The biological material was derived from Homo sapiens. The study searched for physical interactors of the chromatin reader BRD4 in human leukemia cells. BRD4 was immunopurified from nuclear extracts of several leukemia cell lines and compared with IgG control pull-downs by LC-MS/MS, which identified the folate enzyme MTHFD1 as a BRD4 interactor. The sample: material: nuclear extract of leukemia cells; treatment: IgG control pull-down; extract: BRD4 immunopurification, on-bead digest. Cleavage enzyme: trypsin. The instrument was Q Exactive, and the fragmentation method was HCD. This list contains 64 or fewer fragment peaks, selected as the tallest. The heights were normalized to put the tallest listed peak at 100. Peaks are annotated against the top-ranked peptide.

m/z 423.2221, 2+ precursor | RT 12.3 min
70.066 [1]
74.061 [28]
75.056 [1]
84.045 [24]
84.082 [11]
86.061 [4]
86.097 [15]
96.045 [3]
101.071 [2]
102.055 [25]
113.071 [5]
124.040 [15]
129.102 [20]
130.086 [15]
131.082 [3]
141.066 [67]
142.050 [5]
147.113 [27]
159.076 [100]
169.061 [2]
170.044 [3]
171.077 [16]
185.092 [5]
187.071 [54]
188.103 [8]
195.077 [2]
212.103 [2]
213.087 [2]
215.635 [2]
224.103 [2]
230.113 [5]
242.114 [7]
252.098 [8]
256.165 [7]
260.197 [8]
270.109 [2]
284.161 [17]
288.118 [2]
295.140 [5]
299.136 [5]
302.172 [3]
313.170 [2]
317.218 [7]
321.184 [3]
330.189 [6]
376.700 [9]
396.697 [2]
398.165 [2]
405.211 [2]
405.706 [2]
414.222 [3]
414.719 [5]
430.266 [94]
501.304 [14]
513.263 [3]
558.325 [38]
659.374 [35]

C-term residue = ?
Lysine [K].

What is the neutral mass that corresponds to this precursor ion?
It comes to 844.430 Da, via (m/z − 1.00728) × 2.

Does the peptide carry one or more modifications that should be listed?
Yes, oxidation on P6.

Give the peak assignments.
147.113 is y1 +K, 260.197 is y2 +L, 317.218 is y3 +G, 430.266 is y4 +P[Oxidation], 215.635 is y4²⁺, 501.304 is y5 +A, 558.325 is y6 +G, 659.374 is y7 +T, 330.189 is y7²⁺, 187.071 is b2 +GE, 288.118 is b3 +T, 129.102 is y1-H2O, 130.086 is y1-NH3, 321.184 is y7-H2O²⁺, 169.061 is b2-H2O, 270.109 is b3-H2O, 398.165 is b5-H2O, 159.076 is a2, 171.077 is internal P[Oxidation]G, 185.092 is internal AP[Oxidation], 212.103 is internal TGA-H2O, 230.113 is internal TGA, 242.114 is internal GAP[Oxidation], 284.161 is internal P[Oxidation]GL, 299.136 is internal GAP[Oxidation]G, 70.066 is immonium P, 74.061 is immonium T, 84.045 is immonium E-H2O, 84.082 is immonium K-NH3, 86.097 is immonium L/I, 102.055 is immonium E

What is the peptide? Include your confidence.
GETGAP[Oxidation]GLK - 90%